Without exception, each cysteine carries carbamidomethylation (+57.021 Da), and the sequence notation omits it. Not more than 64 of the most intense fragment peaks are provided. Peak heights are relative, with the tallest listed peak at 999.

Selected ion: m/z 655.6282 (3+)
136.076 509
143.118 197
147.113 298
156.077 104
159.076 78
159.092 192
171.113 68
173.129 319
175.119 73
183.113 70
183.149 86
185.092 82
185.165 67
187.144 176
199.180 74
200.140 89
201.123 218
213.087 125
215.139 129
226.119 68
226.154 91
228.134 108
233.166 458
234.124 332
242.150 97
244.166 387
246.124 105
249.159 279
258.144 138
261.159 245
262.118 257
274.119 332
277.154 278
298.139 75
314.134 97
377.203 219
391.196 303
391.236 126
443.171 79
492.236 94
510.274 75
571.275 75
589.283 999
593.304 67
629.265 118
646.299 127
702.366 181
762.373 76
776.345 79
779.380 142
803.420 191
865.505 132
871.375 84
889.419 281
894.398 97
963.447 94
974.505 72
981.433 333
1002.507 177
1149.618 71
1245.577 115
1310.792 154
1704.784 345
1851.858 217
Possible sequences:
- WNSPAEEGLSDCEVFPK - 90%
Elemental formula: C86H125N21O30S; Calculated monoisotopic mass: 1963.8622 Da; Precursor error: +0.3 ppm; Intensity explained: 15%; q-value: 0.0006; Precursor neutral mass: 1963.863 Da; Residues the ladder does not order: W1-G8, C12-V14
Interpreted peaks:
244.166	y2
981.433	y8
147.113	y1
159.092	imm. W
779.380	y6
391.236	y3
894.398	y7
226.154	y2-H2O
871.375	b8

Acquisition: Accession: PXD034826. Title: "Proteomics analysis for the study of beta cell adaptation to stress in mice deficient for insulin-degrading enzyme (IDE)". The sample was obtained from Mus musculus. Conditions of this sample: strain: NOD; material: pancreatic islets. The enzyme used for digestion was trypsin. The instrument used was timsTOF. Processing: isotope clusters collapsed and converted to charge 1; other peaks left as measured.